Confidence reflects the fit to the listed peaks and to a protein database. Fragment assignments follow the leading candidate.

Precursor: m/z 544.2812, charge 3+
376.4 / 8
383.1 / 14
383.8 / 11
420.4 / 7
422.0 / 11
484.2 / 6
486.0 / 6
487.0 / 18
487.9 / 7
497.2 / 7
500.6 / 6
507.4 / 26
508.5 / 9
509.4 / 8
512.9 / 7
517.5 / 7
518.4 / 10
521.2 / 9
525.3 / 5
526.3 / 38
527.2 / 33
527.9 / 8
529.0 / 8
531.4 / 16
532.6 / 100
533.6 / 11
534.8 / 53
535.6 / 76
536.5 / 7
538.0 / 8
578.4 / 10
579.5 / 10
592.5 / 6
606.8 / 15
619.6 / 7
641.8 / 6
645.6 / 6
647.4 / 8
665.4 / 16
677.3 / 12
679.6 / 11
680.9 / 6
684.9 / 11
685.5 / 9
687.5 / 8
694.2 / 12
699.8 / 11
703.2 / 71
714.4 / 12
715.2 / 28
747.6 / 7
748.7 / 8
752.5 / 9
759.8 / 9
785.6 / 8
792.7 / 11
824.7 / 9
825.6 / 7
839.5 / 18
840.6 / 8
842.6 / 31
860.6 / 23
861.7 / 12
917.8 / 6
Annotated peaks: [(507.4, "y5"), (578.4, "y6 +A"), (665.4, "y7 +S"), (752.5, "y8 +S"), (839.5, "y9 +S"), (645.6, "y13^2+"), (703.2, "y14^2+ +D"), (759.8, "y15^2+ +L"), (679.6, "b6"), (792.7, "b7 +I"), (699.8, "b14^2+"), (518.4, "b10-H2O^2+"), (508.5, "y5 13C"), (840.6, "y9 13C")]
Proposed peptide: LLDSHLISSSASGESK
Est. probability: 0.99
Formula: C68H115N19O27
Precursor error: +0.5 ppm
Intensity explained: 23%
Backbone bonds with an ion: 10 of 15
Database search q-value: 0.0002
Source protein: 14-3-3 domain-containing protein (SELMODRAFT_184464, D8R448)
Position in protein: 106-121
Taxon: Selaginella moellendorffii
Order not fixed by the main ion series: S4-L6, S12-E14, S15-K16

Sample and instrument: Sample from Selaginella moellendorffii. Proteolytic enzyme: trypsin. Acquisition was done on Orbitrap Fusion Lumos. Low-resolution MS/MS; allow 0.5 m/z on fragment masses.